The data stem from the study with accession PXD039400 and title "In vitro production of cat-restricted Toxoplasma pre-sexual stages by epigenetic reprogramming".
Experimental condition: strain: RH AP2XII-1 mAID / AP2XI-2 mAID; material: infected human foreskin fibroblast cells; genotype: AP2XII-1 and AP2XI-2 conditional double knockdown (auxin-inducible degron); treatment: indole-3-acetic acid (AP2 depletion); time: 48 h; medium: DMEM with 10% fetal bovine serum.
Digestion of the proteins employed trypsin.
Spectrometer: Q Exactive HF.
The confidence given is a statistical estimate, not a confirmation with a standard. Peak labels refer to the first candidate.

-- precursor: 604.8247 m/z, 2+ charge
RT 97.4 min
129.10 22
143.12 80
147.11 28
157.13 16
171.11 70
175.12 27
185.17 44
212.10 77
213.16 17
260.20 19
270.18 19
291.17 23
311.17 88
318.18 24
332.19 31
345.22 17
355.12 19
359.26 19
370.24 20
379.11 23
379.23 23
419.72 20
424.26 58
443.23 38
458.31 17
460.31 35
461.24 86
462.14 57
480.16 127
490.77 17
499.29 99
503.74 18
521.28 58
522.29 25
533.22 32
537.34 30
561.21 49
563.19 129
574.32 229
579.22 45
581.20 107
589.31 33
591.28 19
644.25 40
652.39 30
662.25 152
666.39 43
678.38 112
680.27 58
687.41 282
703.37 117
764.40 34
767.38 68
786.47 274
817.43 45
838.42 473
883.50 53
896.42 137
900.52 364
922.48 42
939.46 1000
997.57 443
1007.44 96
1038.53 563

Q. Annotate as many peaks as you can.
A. y1-H2O (129.10), a2 (143.12), y1 (147.11), b2 (171.11), y2 (260.20), b3 (270.18), y3 (359.26), y4 (460.31), y7-H2O(2+) (461.24), internal TC(cam)W(diox)-H2O (462.14), internal TC(cam)W(diox) (480.16), internal VTC(cam)W(diox) (579.22), internal TC(cam)W(diox)T (581.20), y5 (678.38), y6 (838.42), y7 (939.46), y8 (1038.53)

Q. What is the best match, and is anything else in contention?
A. AVVTC(cam)W(diox)TVLK - 0.90

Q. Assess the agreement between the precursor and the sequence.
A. That is an error of +6.4 ppm, since the calculated m/z is 604.8208.

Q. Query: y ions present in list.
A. y1, y2, y3, y4, y5, y6, y7 and y8.

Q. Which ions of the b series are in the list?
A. b2 and b3.

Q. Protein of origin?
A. Phosphoglycerate mutase (TGVEG_297060, A0A125YK30, Toxoplasma gondii), residues 152 to 161 (not unique: other genes encoding it, 1).